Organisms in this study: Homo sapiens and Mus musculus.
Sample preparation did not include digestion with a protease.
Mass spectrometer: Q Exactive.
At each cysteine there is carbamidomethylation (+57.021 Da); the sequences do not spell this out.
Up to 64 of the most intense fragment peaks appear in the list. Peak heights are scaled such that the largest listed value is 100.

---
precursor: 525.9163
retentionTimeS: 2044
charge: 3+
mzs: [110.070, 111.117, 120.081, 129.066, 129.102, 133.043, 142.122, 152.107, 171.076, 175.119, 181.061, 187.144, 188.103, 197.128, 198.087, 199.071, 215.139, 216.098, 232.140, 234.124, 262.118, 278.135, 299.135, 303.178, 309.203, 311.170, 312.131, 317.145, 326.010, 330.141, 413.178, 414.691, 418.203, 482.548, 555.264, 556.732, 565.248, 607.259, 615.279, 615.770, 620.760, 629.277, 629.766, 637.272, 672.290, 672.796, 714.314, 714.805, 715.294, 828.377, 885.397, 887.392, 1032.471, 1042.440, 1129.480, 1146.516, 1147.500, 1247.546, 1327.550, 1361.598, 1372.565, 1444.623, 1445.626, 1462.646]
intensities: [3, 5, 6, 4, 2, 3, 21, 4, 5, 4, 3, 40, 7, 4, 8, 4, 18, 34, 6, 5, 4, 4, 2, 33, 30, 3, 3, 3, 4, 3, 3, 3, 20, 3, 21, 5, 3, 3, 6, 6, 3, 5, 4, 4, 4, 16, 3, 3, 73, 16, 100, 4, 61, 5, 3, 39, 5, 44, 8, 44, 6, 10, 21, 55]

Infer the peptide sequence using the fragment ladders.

Converting the precursor at m/z 525.9163 (3+) to neutral mass gives 1574.727 Da.

Beginning at water plus a proton (19.018), read the y ions from the C-terminus:
y1 175.119: +156.101 = R
y2 232.140: +57.021 = G
y3 303.178: +71.038 = A
y4 418.203: +115.025 = D
y5 555.264: +137.061 = H
y6 715.294: +160.030 = C(+57.02)
y7 828.377: +113.083 = L/I
y8 885.397: +57.020 = G
y9 1032.471: +147.074 = F
y10 1146.516: +114.045 = N
y11 1247.546: +101.030 = T
y12 1361.598: +114.052 = N
y13 1462.646: +101.048 = T
End of the y ladder to MH+: 113.09 = L/I

The matching sequence is ITNTNFGICHDAGR, which has a calculated mass of 1574.726 Da. The masses do not tell L from I, so that choice is not read from the ladders.

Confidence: 0.99
Ions assigned: y8 at 885.40; y6 at 715.29; y9 at 1032.47; y13 at 1462.65; y11 at 1247.55; y12 at 1361.60; a2 at 187.14; y10 at 1146.52; internal TN at 216.10; y3 at 303.18; y5 at 555.26; y13-NH3 at 1445.63; y4 at 418.20; b2 at 215.14; b12(2+) at 672.80; y7 at 828.38; y13-H2O at 1444.62; internal TN-H2O at 198.09; internal TN-CO at 188.10; y11-H2O(2+) at 615.28; y2 at 232.14; F immonium at 120.08; y11-NH3(2+) at 615.77; internal NF-CO at 234.12; y1 at 175.12; y5(2+) at 278.14; b2-H2O at 197.13; internal NF at 262.12; internal AG at 129.07; C(cam) immonium at 133.04; y10-NH3(2+) at 565.25; H immonium at 110.07; y7(2+) at 414.69; internal NTN at 330.14; internal NTN-H2O at 312.13; internal TNT at 317.15; y10-NH3 at 1129.48; b3-H2O at 311.17; internal TNT-H2O at 299.14